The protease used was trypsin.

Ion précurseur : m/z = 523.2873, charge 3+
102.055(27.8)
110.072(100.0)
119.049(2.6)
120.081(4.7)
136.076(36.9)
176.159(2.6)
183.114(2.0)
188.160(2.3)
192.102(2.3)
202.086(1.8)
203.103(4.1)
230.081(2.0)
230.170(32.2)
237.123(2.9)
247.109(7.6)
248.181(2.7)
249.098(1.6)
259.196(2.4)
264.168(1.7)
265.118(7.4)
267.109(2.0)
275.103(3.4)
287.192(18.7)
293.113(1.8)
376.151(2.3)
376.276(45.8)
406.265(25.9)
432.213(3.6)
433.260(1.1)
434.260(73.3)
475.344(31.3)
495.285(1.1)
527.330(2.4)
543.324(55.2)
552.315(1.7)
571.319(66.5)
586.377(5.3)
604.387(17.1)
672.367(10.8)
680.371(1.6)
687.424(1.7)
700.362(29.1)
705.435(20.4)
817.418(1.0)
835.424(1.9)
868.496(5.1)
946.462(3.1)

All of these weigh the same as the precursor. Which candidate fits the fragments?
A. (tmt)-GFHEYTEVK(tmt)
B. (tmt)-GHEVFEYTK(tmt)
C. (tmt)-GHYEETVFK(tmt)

(tmt)-GFHEYTEVK(tmt), option A. The matched b and y ions number 10 for A, 2 for B and 3 for C.

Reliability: almost certain
Ion assignments: H immonium 110.07; b2 434.26; b3 571.32; a3 543.32; y1 376.28; Y immonium 136.08; whole tag 230.17; y2 475.34; b4 700.36; E immonium 102.06; a2 406.27; y4 705.44; b1 287.19; y3 604.39; a4 672.37; int. YT-H2O 247.11; int. YT 265.12; y3-H2O 586.38; y5 868.50; F immonium 120.08; b5^2 432.21; int. EY-H2O 275.10; b6-H2O 946.46; int. YT-CO 237.12; a1 259.20; int. HE 267.11; int. EY 293.11; y4-H2O 687.42; int. HE-H2O 249.10